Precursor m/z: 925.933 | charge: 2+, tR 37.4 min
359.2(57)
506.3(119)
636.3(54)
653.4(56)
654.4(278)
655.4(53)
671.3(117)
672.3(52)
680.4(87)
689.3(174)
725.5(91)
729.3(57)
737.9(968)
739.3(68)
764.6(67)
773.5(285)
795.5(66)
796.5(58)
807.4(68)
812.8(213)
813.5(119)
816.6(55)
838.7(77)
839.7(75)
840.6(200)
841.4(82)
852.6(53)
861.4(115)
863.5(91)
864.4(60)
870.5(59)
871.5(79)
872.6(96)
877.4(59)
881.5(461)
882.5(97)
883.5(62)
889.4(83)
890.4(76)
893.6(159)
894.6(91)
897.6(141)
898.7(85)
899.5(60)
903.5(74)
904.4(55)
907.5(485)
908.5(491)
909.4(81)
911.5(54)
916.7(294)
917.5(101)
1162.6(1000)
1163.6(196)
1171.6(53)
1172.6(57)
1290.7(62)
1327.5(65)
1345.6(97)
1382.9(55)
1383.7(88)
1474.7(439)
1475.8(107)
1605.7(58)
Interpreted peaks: y4 (506.3) | y7 +SDV (807.4) | y10 +PEE (1162.6) | y11 +Q (1290.7) | y13 +PS (1474.7) | y13^2 (737.9) | y14^2 +A (773.5) | b7 (689.3) | b13 (1345.6) | b15 +FL (1605.7) | b16^2 +R (881.5) | y12-18^2 (680.4) | b7-18 (671.3) | b13-18 (1327.5) | precursor-18^2 (916.7) | y10 isotope (1163.6) | y13 isotope (1475.8)
Candidate sequences:
* SSMAPSQPEESDVFLRA [99%]
PTMs: none; Formula: C78H123N21O29S; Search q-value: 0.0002; Measured neutral mass: 1849.851 Da; Order not fixed by the main ion series: S1-M3, P5-S6, P8-E10, S11-V13, F14-L15

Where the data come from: The sample: run type: standard; material: synthetic tryptic peptide pool. Measured on Orbitrap Fusion ETD (CID). Low-resolution MS/MS; allow 0.5 m/z on fragment masses. Source: synthetic peptides.